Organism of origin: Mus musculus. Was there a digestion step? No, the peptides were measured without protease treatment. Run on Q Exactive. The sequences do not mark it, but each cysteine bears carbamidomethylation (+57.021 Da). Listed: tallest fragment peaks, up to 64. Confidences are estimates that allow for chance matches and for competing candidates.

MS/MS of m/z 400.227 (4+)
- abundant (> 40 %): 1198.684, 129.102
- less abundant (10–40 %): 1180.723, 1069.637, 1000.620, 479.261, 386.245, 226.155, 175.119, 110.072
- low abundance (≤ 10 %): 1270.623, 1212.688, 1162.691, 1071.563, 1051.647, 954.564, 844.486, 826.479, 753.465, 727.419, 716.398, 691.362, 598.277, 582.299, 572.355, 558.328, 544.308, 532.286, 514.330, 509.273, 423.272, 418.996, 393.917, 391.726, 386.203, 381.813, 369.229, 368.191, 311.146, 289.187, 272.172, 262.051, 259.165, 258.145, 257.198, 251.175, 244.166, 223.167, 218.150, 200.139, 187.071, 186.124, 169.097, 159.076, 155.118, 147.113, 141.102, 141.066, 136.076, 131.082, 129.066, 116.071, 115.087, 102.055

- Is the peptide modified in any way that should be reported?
  No, none.

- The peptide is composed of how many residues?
  Its length is 15 residues.

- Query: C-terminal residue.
  K, that is, lysine.

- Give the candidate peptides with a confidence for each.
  {"GEKAPDTKEKKPAAK": 0.99}

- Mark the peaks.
  E immonium 102.055
y1-H2O+ 129.102
y1+ 147.113
a2+ 159.076
b2+ 187.071
y2-H2O+ 200.139
y2+ 218.150
y3+ 289.187
b4-H2O+ 368.191
b4+ 386.203
y4+ 386.245
y5+ 514.330
y10++ 558.328
b6+ 598.277
y7-H2O+ 753.465
y9+ 1000.620
y11+ 1212.688